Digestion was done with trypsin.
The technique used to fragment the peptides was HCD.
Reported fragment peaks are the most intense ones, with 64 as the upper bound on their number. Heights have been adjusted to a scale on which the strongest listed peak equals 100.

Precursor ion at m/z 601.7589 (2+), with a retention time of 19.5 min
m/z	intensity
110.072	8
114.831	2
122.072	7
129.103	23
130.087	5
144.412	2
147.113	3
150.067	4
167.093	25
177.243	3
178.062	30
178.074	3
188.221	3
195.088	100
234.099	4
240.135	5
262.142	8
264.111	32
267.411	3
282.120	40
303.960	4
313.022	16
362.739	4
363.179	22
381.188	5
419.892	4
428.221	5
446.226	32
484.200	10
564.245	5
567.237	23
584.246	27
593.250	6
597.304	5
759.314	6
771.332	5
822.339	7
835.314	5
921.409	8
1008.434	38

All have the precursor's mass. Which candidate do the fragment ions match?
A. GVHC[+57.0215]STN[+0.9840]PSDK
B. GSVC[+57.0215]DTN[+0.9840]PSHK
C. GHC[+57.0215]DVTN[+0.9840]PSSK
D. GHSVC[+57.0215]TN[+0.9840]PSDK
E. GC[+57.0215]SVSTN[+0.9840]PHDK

Chosen: D (GHSVC[+57.0215]TN[+0.9840]PSDK).

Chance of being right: 99%
Marked peaks: [(147.113, "y1 +K"), (262.142, "y2 +D"), (446.226, "y4 +PS"), (822.339, "y7 +C[+57.0215]TN[+0.9840]"), (921.409, "y8 +V"), (1008.434, "y9 +S"), (195.088, "b2 +GH"), (282.120, "b3 +S"), (381.188, "b4 +V"), (129.103, "y1-H2O"), (130.087, "y1-NH3"), (428.221, "y4-H2O"), (564.245, "y10-H2O 2+"), (264.111, "b3-H2O"), (363.179, "b4-H2O"), (167.093, "a2"), (593.250, "parent-NH3 2+"), (484.200, "int HSVC[+57.0215]"), (110.072, "immonium H")]